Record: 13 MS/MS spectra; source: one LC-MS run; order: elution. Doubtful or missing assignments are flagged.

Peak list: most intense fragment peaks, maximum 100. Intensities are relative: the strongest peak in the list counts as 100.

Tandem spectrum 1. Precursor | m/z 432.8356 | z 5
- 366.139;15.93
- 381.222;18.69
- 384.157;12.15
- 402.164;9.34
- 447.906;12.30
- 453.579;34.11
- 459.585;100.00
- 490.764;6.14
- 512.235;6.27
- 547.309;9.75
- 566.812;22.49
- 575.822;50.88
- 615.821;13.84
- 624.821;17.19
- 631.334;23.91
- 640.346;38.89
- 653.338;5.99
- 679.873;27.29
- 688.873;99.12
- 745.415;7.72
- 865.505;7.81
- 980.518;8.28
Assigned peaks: y3 +PHK at 381.222, y7 at 865.505, y8 +D at 980.518, y8^2 at 490.764, y9^2 +I at 547.309, y10^2 +G at 575.822, y11^2 +E at 640.346, y12^2 +P at 688.873, y12^3 at 459.585, y13^2 +I at 745.415, b4 at 402.164, y10-H2O^2 at 566.812, y11-H2O^2 at 631.334, y12-H2O^2 at 679.873, b4-H2O at 384.157, b7-H2O at 653.338, int PEGID at 512.235
Sequence: EGQSIGVIPEGIDKNGK[Carbamidomethyl]PHK - less likely, 20% / EGQSIGVIPEGIDK[Carbamidomethyl]NGKPHK - less likely, 20% / anything else - about even, 60%

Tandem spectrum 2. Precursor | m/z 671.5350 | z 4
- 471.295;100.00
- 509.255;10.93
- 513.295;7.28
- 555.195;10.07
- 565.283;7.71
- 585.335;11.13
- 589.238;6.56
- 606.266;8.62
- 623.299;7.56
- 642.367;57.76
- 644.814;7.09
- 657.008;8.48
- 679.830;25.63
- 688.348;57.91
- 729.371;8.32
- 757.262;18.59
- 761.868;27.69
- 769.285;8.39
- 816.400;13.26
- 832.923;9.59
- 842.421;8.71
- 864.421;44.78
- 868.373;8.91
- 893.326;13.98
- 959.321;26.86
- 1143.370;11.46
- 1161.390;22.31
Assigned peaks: y5 at 471.295, y6 +N at 585.335, y7 +G at 642.367, y13^2 at 688.348, y14^2 +F at 761.868, b5 at 555.195, b7 +SD at 757.262, b9 +SD at 959.321, b11 +SD at 1161.390, b16^2 at 893.326, y13-NH3^2 at 679.830, b11-H2O at 1143.370, int PHENQ at 606.266
Sequence: SINSESDSDSDFPHENQQGNPGLGK, carrying an aluminium ion in place of three protons (+23.958 Da) at an undetermined site - about even, 40% / anything else - about even, 60%

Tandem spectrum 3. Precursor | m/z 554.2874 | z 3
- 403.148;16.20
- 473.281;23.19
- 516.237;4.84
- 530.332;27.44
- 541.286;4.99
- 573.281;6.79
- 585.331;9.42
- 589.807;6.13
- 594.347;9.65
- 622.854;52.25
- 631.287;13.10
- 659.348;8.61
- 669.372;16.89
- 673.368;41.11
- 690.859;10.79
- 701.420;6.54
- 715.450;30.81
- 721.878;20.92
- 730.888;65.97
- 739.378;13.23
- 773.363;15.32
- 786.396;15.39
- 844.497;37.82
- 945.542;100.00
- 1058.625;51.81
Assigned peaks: y4 at 530.332, y5 +K[Carbamidomethyl] at 715.450, y6 +E at 844.497, y7 +T at 945.542, y8 +L at 1058.625, y10^2 +GE at 622.854, y11^2 +T at 673.368, y12^2 +D at 730.888, y9-H2O^2 at 585.331, y12-H2O^2 at 721.878, y13-H2O^2 at 786.396, int EDTG at 403.148
Sequence: AEDTGELTEK[Carbamidomethyl]EIIR - more likely than not, 75% / anything else - less likely, 25%

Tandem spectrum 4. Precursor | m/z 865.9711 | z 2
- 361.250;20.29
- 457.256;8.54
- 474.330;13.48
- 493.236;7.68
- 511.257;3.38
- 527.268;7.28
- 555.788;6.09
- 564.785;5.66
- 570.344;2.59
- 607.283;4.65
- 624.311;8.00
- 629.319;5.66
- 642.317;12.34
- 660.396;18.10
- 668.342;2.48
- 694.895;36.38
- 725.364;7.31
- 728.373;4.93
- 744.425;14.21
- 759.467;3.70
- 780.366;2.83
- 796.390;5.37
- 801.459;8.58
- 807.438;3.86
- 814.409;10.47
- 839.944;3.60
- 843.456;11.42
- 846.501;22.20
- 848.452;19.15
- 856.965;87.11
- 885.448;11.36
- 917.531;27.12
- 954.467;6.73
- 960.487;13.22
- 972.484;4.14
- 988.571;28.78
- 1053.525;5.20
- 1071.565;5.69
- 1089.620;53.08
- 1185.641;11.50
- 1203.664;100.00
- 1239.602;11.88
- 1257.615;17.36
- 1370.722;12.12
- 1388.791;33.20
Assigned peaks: y3 +TLK at 361.250, y4 +I at 474.330, y6 +GE at 660.396, y7 +V at 759.467, y8 +S at 846.501, y9 +A at 917.531, y10 +A at 988.571, y11 +T at 1089.620, y12 +N at 1203.664, y13 +K[Carbamidomethyl] at 1388.791, y13^2 at 694.895, y14^2 +V at 744.425, y15^2 +N at 801.459, b5 at 642.317, b7 +TA at 814.409, b8 +A at 885.448, b9 +S at 972.484, b10 +V at 1071.565, b11^2 +G at 564.785, b12 +E at 1257.615, b12^2 at 629.319, b13 +I at 1370.722, y12-H2O at 1185.641, b4-NH3 at 511.257, b5-H2O at 624.311, b6-H2O at 725.364, b7-H2O at 796.390, b9-H2O at 954.467, b10-H2O at 1053.525, b10-H2O^2 at 527.268, b11-H2O^2 at 555.788, b12-H2O at 1239.602, prec-H2O^2 at 856.965
Sequence: ENVK[Carbamidomethyl]NTAASVGEITLK - more likely than not, 75% / anything else - less likely, 25%

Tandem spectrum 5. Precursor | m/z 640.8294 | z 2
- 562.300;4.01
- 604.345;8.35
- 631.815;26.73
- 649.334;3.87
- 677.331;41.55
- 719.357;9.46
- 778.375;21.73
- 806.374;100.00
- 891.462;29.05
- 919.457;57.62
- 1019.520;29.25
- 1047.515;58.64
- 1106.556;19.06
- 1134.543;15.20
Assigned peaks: y6 at 719.357, b4 at 562.300, b5 +D at 677.331, b6 +E at 806.374, b7 +I at 919.457, b8 +Q at 1047.515, b9 +S at 1134.543, a5 at 649.334, a6 at 778.375, a7 at 891.462, a8 at 1019.520, a9 at 1106.556, prec-H2O^2 at 631.815
Sequence: [Formyl]-RLTYDEIQSK - about even, 50% / RLT[Formyl]YDEIQSK - less likely, 30% / anything else - less likely, 20%

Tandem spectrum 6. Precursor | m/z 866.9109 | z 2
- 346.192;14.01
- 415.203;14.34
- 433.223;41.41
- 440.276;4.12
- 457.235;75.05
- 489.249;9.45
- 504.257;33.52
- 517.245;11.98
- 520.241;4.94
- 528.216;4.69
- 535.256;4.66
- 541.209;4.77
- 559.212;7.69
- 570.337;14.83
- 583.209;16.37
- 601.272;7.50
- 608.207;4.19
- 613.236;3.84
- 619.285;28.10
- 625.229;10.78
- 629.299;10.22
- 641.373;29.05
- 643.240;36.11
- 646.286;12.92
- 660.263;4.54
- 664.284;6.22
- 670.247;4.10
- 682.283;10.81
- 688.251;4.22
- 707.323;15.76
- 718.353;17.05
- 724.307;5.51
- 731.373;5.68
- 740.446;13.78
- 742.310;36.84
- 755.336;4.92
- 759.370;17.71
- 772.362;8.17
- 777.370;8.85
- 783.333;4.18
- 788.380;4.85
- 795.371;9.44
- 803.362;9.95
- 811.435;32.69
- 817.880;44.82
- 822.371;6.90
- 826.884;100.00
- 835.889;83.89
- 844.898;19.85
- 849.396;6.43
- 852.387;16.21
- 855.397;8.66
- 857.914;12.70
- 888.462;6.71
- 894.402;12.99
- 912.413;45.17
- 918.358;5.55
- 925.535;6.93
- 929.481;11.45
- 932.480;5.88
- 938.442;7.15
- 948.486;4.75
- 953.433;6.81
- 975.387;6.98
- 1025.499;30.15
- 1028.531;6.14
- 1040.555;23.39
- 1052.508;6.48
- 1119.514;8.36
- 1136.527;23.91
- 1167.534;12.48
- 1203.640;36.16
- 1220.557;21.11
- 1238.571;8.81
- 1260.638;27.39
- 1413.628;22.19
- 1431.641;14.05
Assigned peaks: y3 +NGR at 346.192, y4 +S at 433.223, y5 +A at 504.257, y6 +D[Cation:Al] at 643.240, y7 +V at 742.310, y8 +I at 855.397, b5 at 535.256, b7 +EI at 777.370, y4-H2O at 415.203, y6-H2O at 625.229, y7-H2O at 724.307, y9-H2O at 938.442, y10-NH3 at 1052.508, b5-H2O at 517.245, b6-H2O at 646.286, b7-H2O at 759.370, prec-H2O^2 at 857.914
Sequence: EKGGYEITIVDASNGR and an aluminium ion in place of three protons (+23.958 Da), position not fixed by the fragments - highly likely, 90%

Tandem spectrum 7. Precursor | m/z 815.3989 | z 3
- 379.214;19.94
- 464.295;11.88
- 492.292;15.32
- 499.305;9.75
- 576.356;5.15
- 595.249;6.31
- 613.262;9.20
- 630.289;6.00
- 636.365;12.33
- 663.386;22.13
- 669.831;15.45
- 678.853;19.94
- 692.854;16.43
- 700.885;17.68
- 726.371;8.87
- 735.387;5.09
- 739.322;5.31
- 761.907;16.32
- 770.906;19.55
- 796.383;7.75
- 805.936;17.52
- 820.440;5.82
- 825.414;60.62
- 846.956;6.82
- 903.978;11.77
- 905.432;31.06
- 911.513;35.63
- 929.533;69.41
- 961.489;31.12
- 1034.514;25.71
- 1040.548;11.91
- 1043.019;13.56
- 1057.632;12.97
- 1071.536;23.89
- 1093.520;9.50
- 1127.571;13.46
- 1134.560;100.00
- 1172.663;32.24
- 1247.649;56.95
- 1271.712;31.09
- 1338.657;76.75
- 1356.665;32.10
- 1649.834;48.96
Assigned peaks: none
Sequence: unassigned

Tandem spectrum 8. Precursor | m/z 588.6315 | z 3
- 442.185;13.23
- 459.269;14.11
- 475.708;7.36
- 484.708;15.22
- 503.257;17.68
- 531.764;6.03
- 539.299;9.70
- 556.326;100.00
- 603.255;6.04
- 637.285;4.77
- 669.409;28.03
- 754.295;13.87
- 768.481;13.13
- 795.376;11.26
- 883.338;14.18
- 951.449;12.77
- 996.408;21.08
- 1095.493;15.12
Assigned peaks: y4 at 459.269, y5 +P at 556.326, y6 +L at 669.409, y7 +V at 768.481, b6 at 754.295, b7 +E at 883.338, b8 +I at 996.408, b9 +V at 1095.493, y5-NH3 at 539.299
Sequence: DVEEEKEIVLPNGIR + an aluminium ion in place of three protons (+23.958 Da) (site open) - highly likely, 90%
Source protein: Peptidyl-prolyl cis-trans isomerase FKBP17-2, chloroplastic (FKBP17-2, Q9LDY5) | Organism: Arabidopsis thaliana

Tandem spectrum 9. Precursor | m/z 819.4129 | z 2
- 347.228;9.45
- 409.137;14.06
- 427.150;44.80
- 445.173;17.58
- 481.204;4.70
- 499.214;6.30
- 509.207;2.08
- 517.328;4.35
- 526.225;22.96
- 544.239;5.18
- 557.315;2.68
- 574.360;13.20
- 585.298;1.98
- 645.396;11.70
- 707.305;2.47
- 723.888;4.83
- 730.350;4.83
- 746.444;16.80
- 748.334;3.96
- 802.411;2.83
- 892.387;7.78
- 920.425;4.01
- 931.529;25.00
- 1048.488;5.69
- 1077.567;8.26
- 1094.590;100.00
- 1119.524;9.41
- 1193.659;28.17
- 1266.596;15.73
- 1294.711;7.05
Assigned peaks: y3 +ISK at 347.228, y6 +GGI at 574.360, y7 +A at 645.396, y8 +T at 746.444, y10 +NA at 931.529, y11 +Y at 1094.590, y12 +V at 1193.659, y13 +T at 1294.711, b4 at 445.173, b5 +V at 544.239, b6 +Y at 707.305, b8 +NA at 892.387, y11-NH3 at 1077.567, b5-H2O at 526.225
Sequence: S[Formyl]NNTVYNATAGGIISK - about even, 45% / [Formyl]-SNNTVYNATAGGIISK - less likely, 35% / anything else - less likely, 20%

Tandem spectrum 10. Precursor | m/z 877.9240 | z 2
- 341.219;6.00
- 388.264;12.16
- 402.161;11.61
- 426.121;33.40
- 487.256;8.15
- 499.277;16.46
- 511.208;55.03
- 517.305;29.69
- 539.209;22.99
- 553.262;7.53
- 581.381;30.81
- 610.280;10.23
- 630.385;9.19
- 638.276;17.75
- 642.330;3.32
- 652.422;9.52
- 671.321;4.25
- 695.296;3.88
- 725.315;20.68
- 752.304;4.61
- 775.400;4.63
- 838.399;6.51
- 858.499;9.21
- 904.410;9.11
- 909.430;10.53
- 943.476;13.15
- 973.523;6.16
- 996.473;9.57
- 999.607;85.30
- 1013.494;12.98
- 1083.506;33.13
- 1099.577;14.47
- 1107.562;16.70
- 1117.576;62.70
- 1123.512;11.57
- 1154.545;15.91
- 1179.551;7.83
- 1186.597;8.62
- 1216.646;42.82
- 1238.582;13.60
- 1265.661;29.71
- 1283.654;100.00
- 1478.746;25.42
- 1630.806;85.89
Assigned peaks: y4 at 517.305, y5 +I at 630.385, y7 +DL at 858.499, y8 +D at 973.523, y10 +GS at 1117.576, y11 +V at 1216.646, b5 at 426.121, b6 +I at 539.209, b7 +V at 638.276, b8 +G at 695.296, y10-H2O at 1099.577, a6 at 511.208, a7 at 610.280
Sequence: SAGADIVGSDDLIEQIK with an aluminium ion in place of three protons (+23.958 Da) (unlocalised) - highly likely, 90%

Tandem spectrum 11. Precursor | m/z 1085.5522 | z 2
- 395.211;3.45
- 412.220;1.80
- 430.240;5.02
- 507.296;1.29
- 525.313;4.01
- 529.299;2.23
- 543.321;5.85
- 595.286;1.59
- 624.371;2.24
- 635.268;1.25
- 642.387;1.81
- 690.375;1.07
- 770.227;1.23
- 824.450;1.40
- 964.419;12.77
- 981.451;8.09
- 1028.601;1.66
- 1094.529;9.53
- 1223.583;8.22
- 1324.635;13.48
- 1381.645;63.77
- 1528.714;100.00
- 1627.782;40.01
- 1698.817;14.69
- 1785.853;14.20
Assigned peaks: y3 +YGR at 395.211, y5 +AE at 595.286, y8 +W[Dioxidation]PA at 981.451, y9 +I at 1094.529, y10 +E at 1223.583, y11 +T at 1324.635, y12 +G at 1381.645, y13 +F at 1528.714, y14 +V at 1627.782, y15 +A at 1698.817, y16 +S at 1785.853, b6 at 543.321, b7 +V at 642.387, y8-NH3 at 964.419, b6-H2O at 525.313, b7-H2O at 624.371
Sequence: VIATSAVFGTEIW[Dioxidation]PAAEYGR - highly likely, 85% / anything else - less likely, 15%
Modified residues: dioxidation on W13 | Precursor error: +7.2 ppm | Intensity explained: 95% | Cleavages seen: 11 of 19 | Order taken from the database: V1-T4, W13-A15, A16-E17, Y18-R20

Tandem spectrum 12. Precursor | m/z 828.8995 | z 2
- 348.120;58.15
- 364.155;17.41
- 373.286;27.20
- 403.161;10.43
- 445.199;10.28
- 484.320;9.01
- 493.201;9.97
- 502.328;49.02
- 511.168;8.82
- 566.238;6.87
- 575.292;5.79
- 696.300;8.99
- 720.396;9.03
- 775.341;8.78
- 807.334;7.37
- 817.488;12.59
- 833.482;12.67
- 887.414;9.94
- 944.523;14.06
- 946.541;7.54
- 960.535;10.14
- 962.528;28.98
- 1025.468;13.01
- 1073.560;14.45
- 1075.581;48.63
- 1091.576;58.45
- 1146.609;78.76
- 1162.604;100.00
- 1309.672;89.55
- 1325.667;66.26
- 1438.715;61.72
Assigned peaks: y3 +LLK at 373.286, y4 +E at 502.328, y6 +LW[Oxidation] at 817.488, y7 +E at 946.541, y8 +E at 1075.581, y9 +A at 1146.609, y10 +Y at 1309.672, y11 +E at 1438.715, b3 +M[Oxidation]AE at 348.120, y4-H2O at 484.320, int AEY at 364.155
Sequence: M[Oxidation]AEYAEELW[Oxidation]ELLK - more likely than not, 75% / anything else - less likely, 25%

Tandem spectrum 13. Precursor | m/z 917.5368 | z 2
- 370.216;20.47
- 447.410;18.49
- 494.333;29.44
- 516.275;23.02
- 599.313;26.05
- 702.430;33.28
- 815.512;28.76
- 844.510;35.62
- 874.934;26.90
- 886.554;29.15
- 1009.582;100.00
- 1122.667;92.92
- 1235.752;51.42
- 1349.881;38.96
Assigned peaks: y10 at 1009.582, y11 +L at 1122.667, y12 +I at 1235.752, b6 at 599.313, int PVALL at 494.333
Sequence: TQGAQLILPVALLHAAAF - about even, 60% / anything else - about even, 40%

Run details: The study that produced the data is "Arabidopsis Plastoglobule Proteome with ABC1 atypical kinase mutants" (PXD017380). This sample is of Arabidopsis thaliana origin. Digestion protease: trypsin. The spectra were recorded on Q Exactive.